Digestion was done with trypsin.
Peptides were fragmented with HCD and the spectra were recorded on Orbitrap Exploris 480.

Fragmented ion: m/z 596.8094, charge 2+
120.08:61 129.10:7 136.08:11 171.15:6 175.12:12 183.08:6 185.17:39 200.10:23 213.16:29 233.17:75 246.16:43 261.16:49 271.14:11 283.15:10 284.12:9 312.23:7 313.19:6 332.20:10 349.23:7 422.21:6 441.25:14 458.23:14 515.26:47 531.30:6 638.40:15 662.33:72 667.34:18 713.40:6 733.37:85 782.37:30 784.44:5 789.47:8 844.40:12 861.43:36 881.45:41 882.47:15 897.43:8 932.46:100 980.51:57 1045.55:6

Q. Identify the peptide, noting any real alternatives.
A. FLAQAFGPDAR
Conf.: highly likely, 90%
Next best: none in contention

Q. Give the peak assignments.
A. 120.08 [imm. F]; 175.12 [y1]; 200.10 [int AQ]; 233.17 [a2]; 246.16 [y2]; 261.16 [b2]; 271.14 [int AQA]; 284.12 [int PDA]; 313.19 [int LAQ]; 332.20 [b3]; 422.21 [y8-H2O 2+]; 458.23 [y4]; 515.26 [y5]; 662.33 [y6]; 733.37 [y7]; 844.40 [y8-NH3]; 861.43 [y8]; 932.46 [y9]; 1045.55 [y10]